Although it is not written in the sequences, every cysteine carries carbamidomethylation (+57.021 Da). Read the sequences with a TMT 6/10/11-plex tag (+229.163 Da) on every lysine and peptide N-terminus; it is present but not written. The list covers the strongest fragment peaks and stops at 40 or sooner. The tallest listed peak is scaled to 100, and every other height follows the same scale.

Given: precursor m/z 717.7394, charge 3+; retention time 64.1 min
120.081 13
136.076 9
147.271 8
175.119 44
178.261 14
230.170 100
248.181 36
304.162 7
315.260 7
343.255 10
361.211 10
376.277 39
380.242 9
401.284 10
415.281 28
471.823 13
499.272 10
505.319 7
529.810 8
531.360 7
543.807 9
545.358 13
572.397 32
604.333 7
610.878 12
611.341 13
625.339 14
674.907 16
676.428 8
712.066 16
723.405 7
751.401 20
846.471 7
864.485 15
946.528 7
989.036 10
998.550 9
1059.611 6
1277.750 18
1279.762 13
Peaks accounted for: 230.170: tag ion | 175.119: y(1) | 415.281: b(3)^2+ | 712.066: parent-NH3^3+ | 674.907: b(7)^2+ | 120.081: imm(F) | 471.823: b(4)^2+ | 545.358: b(5)^2+ | 610.878: b(6)^2+ | 343.255: b(1) | 315.260: a(1) | 846.471: b(10)^2+
First choice: LKEIFMQVEDERR, probability 99%
Modifications: only the fixed ones
Molecular formula: C89[13C]8H161N23[15N]2O27S
Precursor error: +1.9 ppm
Intensity explained: 43%
Cleavages seen: 8 of 12
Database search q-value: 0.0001
Precursor neutral mass: 2150.196 Da
Order not shown by the fragments: K2-E3, V8-D10, E11-R12

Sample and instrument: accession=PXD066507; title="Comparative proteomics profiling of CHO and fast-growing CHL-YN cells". The specimen is from Cricetulus griseus. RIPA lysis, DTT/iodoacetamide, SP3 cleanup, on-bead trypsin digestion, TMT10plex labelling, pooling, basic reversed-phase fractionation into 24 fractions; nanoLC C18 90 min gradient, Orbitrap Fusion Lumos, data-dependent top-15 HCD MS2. Recorded for this sample: tmt channels: CHO-K1-IgG cells, CHL-YN-IgG cells, lung tissue (triplicates); fraction: 24. The protein sample was treated with trypsin for digestion. MS2 spectra: HCD, acquired on Orbitrap Fusion Lumos.